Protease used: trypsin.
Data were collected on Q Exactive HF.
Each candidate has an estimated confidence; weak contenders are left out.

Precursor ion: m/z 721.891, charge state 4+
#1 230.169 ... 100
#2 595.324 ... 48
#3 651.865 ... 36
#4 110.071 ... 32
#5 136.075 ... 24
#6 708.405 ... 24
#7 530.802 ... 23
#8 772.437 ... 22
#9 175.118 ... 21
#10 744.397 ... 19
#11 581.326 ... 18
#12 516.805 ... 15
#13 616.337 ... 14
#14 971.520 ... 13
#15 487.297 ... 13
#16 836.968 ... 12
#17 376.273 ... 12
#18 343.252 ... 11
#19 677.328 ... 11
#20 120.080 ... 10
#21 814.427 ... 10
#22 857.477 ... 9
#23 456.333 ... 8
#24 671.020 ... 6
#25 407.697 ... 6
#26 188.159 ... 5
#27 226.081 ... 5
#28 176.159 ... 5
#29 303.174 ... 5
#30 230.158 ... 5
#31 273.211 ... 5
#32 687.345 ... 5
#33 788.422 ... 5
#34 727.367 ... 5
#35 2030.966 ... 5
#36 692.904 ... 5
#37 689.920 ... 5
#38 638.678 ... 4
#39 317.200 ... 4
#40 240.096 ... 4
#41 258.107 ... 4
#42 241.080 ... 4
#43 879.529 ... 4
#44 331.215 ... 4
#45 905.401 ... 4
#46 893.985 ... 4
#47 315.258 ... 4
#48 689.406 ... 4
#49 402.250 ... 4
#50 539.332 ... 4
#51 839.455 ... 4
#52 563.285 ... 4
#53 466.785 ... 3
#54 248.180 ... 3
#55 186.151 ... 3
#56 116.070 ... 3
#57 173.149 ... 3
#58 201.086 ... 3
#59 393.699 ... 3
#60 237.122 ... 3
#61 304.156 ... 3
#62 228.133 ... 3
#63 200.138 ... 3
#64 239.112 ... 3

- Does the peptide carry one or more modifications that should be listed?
  Yes, it carries a TMT 6/10/11-plex tag on the N-terminus and a TMT 6/10/11-plex tag on K2.

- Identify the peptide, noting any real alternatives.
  {"(tmt)-SK(tmt)EQEELLQQNQNLQEALQR": 0.99}

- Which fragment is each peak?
  175.118 is y_1, 230.169 is whole tag, 303.174 is y_2, 317.200 is b_1, 402.250 is b_3 2+, 487.297 is y_4, 530.802 is b_5 2+, 595.324 is b_6 2+, 616.337 is y_5, 651.865 is b_7 2+, 708.405 is b_8 2+, 727.367 is y_6-NH3, 744.397 is y_6, 772.437 is b_9 2+, 839.455 is y_14-H2O 2+, 857.477 is y_7, 971.520 is y_8

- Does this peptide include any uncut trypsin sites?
  1, C-terminal to K2.

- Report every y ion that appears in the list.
  y1, y2, y4, y5, y6, y7 and y8.

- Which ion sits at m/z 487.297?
  At m/z 487.297 the ion is y_4, which denotes the last 4 residues (ALQR), charge 1+.

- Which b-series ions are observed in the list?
  b1, b3, b5, b6, b7, b8 and b9.